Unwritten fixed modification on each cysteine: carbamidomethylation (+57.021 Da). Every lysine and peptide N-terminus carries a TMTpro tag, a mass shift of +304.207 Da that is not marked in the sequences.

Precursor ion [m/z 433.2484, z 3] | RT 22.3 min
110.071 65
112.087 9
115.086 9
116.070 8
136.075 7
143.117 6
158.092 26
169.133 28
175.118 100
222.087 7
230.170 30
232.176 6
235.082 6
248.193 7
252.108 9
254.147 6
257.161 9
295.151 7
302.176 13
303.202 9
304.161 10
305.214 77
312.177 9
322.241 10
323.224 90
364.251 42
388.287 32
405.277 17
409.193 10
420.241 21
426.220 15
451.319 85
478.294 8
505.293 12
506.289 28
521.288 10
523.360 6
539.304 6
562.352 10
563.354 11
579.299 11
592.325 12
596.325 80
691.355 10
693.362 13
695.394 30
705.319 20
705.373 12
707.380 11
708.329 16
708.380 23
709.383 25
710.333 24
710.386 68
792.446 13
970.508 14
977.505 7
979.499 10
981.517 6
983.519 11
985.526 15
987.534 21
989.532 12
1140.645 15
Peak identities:
- 110.071: immonium H
- 112.087: immonium R-NH3
- 158.092: y1-NH3
- 175.118: y1
- 254.147: internal PVG
- 295.151: y2-NH3
- 305.214: whole tag
- 312.177: y2
- 409.193: y3-NH3
- 426.220: y3
- 478.294: a2
- 506.289: b2
- 539.304: y4
- 579.299: y5-NH3
- 596.325: y5
- 695.394: y6
- 792.446: y7
Putative IDs: {"NSPVGINHR": "99%"}
Formula: C49[13C]7H93N17[15N]2O16 | Theoretical neutral mass: 1296.7223 Da | Precursor error: +0.8 ppm | Cleavages seen: 7 of 8 | Organism: Mus musculus | Precursor neutral mass: 1296.723 Da | Order not shown by the fragments: N1-S2

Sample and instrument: The sample analysed here came from Mus musculus. Conditions of this sample: material: chondrocytes; extract: total protein (unenriched); fraction: 02. Proteins were proteolysed with trypsin. The data come from Orbitrap Fusion Lumos.